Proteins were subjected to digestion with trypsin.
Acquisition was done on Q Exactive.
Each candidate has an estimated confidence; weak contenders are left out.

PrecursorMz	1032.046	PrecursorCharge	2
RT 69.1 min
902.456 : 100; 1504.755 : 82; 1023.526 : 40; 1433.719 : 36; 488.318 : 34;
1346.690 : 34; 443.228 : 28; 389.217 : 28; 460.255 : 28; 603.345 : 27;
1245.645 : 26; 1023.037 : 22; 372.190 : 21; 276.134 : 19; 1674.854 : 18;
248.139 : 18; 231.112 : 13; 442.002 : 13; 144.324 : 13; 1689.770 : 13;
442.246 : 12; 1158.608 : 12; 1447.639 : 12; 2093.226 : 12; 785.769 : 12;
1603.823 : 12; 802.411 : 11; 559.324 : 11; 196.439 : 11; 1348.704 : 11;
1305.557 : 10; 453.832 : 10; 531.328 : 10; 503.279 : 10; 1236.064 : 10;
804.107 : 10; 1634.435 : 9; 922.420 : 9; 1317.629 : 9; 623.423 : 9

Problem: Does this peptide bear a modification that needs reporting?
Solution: No modification to report.

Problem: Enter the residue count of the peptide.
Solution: It contains 19 residues.

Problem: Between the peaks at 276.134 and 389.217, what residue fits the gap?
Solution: A gap of 113.083 fits leucine or isoleucine (L/I), residue mass 113.084.

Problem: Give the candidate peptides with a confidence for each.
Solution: QFLAVASTSQKPSDDVLTR, 0.99

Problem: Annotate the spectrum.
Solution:
  902.456 y8
  1504.755 y14
  1023.526 precursor-NH3++
  1433.719 y13
  488.318 y4
  1346.690 y12
  443.228 b4-NH3
  389.217 b3
  460.255 b4
  603.345 y5
  1245.645 y11
  1023.037 precursor-H2O++
  372.190 b3-NH3
  276.134 b2
  248.139 a2
  442.246 b4-H2O
  1158.608 y10
  1603.823 y15
  802.411 y15++
  559.324 b5
  531.328 a5

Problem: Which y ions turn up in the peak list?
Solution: y4, y5, y8, y10, y11, y12, y13, y14 and y15.

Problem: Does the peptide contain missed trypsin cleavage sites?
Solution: No missed cleavages.

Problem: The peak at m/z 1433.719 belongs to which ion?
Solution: The annotation at m/z 1433.719 is y13, which stands for the last 13 residues (STSQKPSDDVLTR), charge 1+.